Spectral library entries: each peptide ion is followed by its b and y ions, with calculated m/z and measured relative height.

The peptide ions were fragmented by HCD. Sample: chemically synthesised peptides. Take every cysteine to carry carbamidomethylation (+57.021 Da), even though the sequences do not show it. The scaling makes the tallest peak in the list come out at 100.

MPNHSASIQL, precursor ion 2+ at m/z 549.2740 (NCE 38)
ion 132.102: 54 y1
ion 229.101: 5 b2
ion 260.160: 20 y2
ion 284.121: 4 b5++
ion 319.639: 5 b6++
ion 343.143: 8 b3
ion 363.155: 12 b7++
ion 480.202: 42 b4
ion 567.234: 31 b5
ion 638.271: 38 b6
ion 725.304: 100 b7
ion 838.388: 19 b8
ion 869.448: 4 y8
ion 966.446: 5 b9

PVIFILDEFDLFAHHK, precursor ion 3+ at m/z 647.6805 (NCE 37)
ion 147.113: 13 y1
ion 197.128: 100 b2
ion 284.172: 43 y2
ion 310.213: 36 b3
ion 421.231: 37 y3
ion 457.281: 39 b4
ion 492.268: 27 y4
ion 570.365: 22 b5
ion 639.336: 31 y5
ion 686.338: 11 y11++
ion 752.420: 15 y6
ion 867.447: 15 y7
ion 1014.516: 20 y8
ion 1258.585: 17 y10
ion 1371.669: 20 y11

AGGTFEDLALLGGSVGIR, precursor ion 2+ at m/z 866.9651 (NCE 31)
ion 129.066: 2 b2
ion 175.119: 9 y1
ion 186.087: 3 b3
ion 287.135: 9 b4
ion 288.203: 2 y2
ion 345.224: 9 y3
ion 434.203: 3 b5
ion 444.293: 4 y4
ion 531.325: 5 y5
ion 563.246: 4 b6
ion 588.346: 18 y6
ion 645.368: 100 y7
ion 678.273: 7 b7
ion 758.452: 72 y8
ion 791.357: 7 b8
ion 862.394: 9 b9
ion 871.536: 65 y9
ion 942.573: 71 y10
ion 975.478: 4 b10
ion 1055.657: 26 y11
ion 1088.562: 1 b11
ion 1170.684: 35 y12
ion 1299.727: 28 y13
ion 1446.795: 12 y14
ion 1547.843: 1 y15
ion 1604.864: 1 y16